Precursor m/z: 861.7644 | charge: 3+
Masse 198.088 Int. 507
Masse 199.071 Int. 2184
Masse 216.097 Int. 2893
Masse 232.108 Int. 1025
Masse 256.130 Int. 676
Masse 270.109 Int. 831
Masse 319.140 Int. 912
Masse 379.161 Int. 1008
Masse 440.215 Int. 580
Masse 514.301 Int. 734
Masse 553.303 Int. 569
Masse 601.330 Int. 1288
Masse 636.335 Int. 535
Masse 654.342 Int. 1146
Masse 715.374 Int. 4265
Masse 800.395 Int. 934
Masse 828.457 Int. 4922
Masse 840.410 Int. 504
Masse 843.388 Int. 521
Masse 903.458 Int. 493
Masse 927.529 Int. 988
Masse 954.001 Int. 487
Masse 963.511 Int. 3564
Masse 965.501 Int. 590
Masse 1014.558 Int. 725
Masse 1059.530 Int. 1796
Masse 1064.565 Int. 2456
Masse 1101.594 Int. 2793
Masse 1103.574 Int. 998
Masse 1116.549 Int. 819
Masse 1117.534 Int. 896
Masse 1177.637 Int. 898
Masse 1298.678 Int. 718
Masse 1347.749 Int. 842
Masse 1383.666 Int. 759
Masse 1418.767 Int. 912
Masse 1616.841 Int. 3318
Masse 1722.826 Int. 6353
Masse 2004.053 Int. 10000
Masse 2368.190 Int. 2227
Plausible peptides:
1) TNYSNPPTH(cam)GASVVSSVLNSPELR, probability 65%
Neutral mass: 2582.271 Da
Annotation:
b2-H2O	198.088
b2-NH3	199.071
b2	216.097
b3	379.161
y4	514.301
y5	601.330
y6	715.374
y7	828.457
y8	927.529
y18 2+	954.001
y9	1014.558
y10	1101.594
y19	2004.053
y22	2368.190

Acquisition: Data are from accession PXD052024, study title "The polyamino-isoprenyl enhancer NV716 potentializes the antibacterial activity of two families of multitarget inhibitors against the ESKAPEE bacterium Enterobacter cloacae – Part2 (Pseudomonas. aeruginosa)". The sample was sourced from Pseudomonas aeruginosa BWHPSA046. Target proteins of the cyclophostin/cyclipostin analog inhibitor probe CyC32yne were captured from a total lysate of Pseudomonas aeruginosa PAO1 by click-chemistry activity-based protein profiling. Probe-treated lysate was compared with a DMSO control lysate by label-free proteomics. Lysate (1 mg/mL) incubated with CyC32yne 200 µM or DMSO overnight; click reaction with desthiobiotin-PEG3-azide; acetone precipitation; streptavidin enrichment; in-gel trypsin digestion; nanoLC-MS/MS on Q Exactive Plus (HCD). Experimental condition: strain: PAO1; material: total cell lysate; extract: streptavidin enrichment of desthiobiotin-clicked proteins. Enzymatic digestion was performed using trypsin. Spectrometer: Q Exactive Plus. Peaks come from MaxQuant's processed lists, in which most multiply charged fragments are given as 1+.